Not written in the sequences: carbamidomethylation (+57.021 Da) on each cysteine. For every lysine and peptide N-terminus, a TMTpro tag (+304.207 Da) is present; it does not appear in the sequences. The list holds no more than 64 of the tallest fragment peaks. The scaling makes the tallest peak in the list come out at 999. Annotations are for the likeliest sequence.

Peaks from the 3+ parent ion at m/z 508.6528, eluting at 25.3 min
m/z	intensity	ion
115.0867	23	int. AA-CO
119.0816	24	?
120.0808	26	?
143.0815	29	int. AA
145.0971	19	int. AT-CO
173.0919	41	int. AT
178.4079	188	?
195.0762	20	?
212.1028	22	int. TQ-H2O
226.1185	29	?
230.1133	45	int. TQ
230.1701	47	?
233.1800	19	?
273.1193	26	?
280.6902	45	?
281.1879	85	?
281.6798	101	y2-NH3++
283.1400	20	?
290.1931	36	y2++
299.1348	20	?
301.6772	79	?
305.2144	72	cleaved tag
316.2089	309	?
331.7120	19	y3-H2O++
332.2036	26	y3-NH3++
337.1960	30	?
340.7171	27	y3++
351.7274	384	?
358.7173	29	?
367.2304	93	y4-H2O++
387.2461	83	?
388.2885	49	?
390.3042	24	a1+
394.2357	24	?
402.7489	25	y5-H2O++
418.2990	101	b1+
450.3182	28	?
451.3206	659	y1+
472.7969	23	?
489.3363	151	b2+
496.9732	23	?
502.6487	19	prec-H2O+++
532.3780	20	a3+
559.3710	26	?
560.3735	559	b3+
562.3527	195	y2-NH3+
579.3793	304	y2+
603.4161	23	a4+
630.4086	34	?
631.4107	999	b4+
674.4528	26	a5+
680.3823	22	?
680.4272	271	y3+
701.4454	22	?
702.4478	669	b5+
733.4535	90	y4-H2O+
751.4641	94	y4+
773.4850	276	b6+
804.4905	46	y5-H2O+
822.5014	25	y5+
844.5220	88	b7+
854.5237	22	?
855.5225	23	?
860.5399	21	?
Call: LAAAAAATQK - confident, 99%
Modifications: only the fixed ones | Explained intensity: 75% | Bonds covered: 9 of 9 | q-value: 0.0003 | Protein: Host cell factor 1 (HCFC1, P51610) | Taxon: Homo sapiens | Precursor neutral mass: 1522.937 Da

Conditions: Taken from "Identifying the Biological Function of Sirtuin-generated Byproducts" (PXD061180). Taxon: Homo sapiens. Conditions of this sample: strain: HCT116; material: cell lysate; extract: soluble fraction after 48-58 °C heat gradient; multiplexed treatments: water control, O-acetyl-ADP-ribose, ADP-ribose, nicotinamide, NAD, AMP (1 mM each). For digestion, trypsin was used. Instrument: Orbitrap Fusion Lumos, HCD.